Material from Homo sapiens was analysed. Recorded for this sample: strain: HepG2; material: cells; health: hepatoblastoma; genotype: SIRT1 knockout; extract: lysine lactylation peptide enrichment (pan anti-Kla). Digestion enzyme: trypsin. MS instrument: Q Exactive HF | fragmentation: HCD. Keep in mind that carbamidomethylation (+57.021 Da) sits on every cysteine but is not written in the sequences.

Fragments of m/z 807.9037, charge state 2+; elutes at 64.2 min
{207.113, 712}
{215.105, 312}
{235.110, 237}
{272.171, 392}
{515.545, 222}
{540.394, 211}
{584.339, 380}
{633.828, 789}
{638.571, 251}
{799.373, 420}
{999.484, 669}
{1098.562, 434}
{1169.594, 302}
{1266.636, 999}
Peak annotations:
272.171  y2
799.373  y6
999.484  y7
1098.562  y8
1169.594  y9
1266.636  y10
633.828  y10++
235.110  b2
207.113  a2
Sequences that fit: {"SFNPAVK(+72.02)NSYYPR": 0.90}
Elemental formula: C74H107N19O22; Bond coverage: 7 of 12; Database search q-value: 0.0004; Source protein: FMR1-interacting protein NUFIP1 (NUFIP1, Q9UHK0); Location: 133-145; Neutral mass: 1613.793 Da; Residues whose order the peaks leave open: S1-F2, N8-Y11, P12-R13